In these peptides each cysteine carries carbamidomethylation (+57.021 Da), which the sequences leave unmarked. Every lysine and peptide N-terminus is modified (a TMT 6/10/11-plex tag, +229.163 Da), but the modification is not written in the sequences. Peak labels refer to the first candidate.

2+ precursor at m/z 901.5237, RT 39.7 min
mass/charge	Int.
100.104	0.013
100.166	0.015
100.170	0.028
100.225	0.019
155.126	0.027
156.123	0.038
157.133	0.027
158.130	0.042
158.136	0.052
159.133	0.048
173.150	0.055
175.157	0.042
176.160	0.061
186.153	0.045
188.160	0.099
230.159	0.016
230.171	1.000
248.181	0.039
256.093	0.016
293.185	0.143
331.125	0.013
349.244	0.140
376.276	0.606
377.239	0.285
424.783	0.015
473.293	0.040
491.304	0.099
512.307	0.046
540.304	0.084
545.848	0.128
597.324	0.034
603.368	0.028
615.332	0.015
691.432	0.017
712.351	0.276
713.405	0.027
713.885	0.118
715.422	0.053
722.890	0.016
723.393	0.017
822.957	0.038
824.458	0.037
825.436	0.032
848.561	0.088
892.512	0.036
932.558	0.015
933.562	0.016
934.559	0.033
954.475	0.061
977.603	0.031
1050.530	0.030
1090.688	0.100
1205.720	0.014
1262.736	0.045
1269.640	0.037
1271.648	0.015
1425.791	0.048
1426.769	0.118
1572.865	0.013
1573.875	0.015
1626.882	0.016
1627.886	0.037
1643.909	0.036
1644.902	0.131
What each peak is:
  376.28 y1 +K
  491.30 y2 +D
  848.56 y3 +K
  977.60 y4 +E
  1090.69 y5 +L
  545.85 y5++
  1205.72 y6 +D
  1262.74 y7 +G
  1425.79 y8 +Y
  713.41 y8++
  377.24 b1 +F
  540.30 b2 +Y
  597.32 b3 +G
  712.35 b4 +D
  825.44 b5 +L
  954.48 b6 +E
  1426.77 b8 +KD
  713.89 b8++
  473.29 y2-H2O
  349.24 a1
  512.31 a2
  892.51 parent-H2O++
  715.42 int. DLEK
  230.17 intact tag
Proposed sequence: FYGDLEKDK - 0.99
Explained intensity: 71% | Bond coverage: 8 of 8 | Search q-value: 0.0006 | Source protein: Calreticulin (Calr, P14211) | Order not fixed by the main ion series: none

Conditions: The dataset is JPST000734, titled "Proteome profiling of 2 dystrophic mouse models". Species: Mus musculus. Experimental condition: strain: C57BL/6 background; material: tibialis anterior muscle; health: mixed: healthy and Duchenne muscular dystrophy models; time: 16 weeks of age; multiplexed genotypes: wild type, mdx, mdx52 (3 mice each); fraction: IEF fraction 60. Proteins were proteolysed with trypsin. Measured on Q Exactive (HCD).